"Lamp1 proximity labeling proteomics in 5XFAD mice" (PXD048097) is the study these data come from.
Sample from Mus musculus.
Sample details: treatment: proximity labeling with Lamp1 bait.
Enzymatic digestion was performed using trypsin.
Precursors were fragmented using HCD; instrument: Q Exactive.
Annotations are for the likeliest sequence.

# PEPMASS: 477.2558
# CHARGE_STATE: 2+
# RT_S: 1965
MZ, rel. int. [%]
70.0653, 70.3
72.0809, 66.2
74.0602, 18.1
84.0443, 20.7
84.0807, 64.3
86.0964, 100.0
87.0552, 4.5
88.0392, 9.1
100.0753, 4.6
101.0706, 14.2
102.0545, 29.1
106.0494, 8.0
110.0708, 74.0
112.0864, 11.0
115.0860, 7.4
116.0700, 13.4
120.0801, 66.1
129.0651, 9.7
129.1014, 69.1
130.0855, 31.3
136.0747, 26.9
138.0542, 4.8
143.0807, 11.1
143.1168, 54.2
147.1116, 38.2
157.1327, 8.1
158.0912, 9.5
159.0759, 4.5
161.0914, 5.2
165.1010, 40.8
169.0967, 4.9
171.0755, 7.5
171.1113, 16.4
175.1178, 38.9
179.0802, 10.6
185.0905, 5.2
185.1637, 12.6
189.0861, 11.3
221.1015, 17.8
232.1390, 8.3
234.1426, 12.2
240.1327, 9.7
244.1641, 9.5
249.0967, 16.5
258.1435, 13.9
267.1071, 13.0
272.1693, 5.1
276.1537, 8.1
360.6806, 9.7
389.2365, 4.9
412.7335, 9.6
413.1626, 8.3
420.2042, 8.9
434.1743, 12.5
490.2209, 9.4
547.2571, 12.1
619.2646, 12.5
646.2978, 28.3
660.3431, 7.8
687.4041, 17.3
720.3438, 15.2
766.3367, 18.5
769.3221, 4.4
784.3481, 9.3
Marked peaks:
147.1116 y1 +K
276.1537 y2 +E
389.2365 y3 +L
687.4041 y6 +GQL
412.7335 y7++ +H
267.1071 b2 +EH
129.1014 y1-H2O
130.0855 y1-NH3
258.1435 y2-H2O
249.0967 b2-H2O
434.1743 b4-H2O
547.2571 b5-H2O
660.3431 b6-H2O
102.0545 a1
84.0443 immonium E-H2O
84.0807 immonium K-NH3
86.0964 immonium L/I
101.0706 immonium Q
110.0708 immonium H
Possible peptides:
1. EHGQLLEK 99%
Formula: C41H68N12O14
Calculated mass: 952.4978 Da
Error: -0.8 ppm
Bond coverage: 5 of 7
From protein: Exportin-1 (Xpo1, Q6P5F9)
Taxon: Mus musculus
Order not shown by the fragments: G3-L5